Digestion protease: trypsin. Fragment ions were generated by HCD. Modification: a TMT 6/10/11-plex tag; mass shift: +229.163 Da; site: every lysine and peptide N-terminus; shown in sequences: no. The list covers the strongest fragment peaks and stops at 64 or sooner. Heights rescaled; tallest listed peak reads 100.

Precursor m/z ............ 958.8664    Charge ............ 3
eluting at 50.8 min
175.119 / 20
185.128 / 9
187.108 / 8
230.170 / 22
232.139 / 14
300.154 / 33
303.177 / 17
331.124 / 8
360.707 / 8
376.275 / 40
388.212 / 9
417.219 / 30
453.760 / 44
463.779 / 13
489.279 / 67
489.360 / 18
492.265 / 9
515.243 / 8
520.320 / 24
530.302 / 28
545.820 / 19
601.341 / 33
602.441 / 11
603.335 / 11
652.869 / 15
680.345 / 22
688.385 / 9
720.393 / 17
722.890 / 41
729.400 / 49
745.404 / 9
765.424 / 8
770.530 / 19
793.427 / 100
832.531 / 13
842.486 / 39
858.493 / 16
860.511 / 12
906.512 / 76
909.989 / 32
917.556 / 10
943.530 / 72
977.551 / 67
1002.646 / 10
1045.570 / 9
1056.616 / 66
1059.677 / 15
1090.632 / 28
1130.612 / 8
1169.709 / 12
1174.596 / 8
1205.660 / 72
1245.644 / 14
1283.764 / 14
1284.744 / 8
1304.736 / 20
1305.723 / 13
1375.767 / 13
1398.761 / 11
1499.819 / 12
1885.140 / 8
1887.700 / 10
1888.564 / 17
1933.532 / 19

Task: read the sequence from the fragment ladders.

A neutral mass of 2873.577 Da follows from the precursor at m/z 958.8664 with charge 3+.

Here is the y series, read from the C-terminus and starting from water plus a proton (19.018):
y1 175.119: +156.101 = R
y2 232.139: +57.020 = G
y3 303.177: +71.038 = A
y4 417.219: +114.042 = N
y5 530.302: +113.083 = L/I
y6 601.341: +71.039 = A
y7 729.400: +128.059 = Q
y8 842.486: +113.086 = L/I
y9 943.530: +101.044 = T
y10 1056.616: +113.086 = L/I
y11 1169.709: +113.093 = L/I
y13 1398.761: +229.052 = possibly D + N (order not shown)
y14 1499.819: +101.058 = T
Last y ion to MH+: 1374.77 = an unread stretch

The b series goes from the N-terminus, and its starting value is a proton (1.007):
b2 492.265: +491.258 = possibly D + F, or M + M, after taking off the terminal +229.16 (order not shown)
b4 680.345: +188.080 = possibly G + M, or S + T (order not shown)
b5 793.427: +113.082 = L/I
b6 906.512: +113.085 = L/I
b7 977.551: +71.039 = A
b8 1090.632: +113.081 = L/I
b9 1205.660: +115.028 = D
b10 1304.736: +99.076 = V
b11 1375.767: +71.031 = A

That gives {491.258}{188.080}LLALDVAT{229.052}LLTLQALNAGR; these steps do not settle the rest. Each L may be isoleucine.

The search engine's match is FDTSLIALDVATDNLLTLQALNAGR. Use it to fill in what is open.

[TMT6plex]-FD weighs 491.258, for the gap of 491.258.
TS weighs 188.080, for the gap of 188.080.
DN weighs 229.070, for the gap of 229.052.
Total: 2873.570 Da calculated, 2873.577 Da from the precursor.

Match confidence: 99%
Matched peaks: y1 (175.119), int. IA (185.128), cleaved tag (230.170), y2 (232.139), int. ALD (300.154), y3 (303.177), int. TDN (331.124), y4 (417.219), b2 (492.265), y5 (530.302), y6 (601.341), b4 (680.345), y7 (729.400), b5 (793.427), y8 (842.486), b6 (906.512), y9 (943.530), b7 (977.551), y10 (1056.616), b8 (1090.632), y11 (1169.709), b9 (1205.660), b10 (1304.736), b11 (1375.767), y13 (1398.761), y14 (1499.819)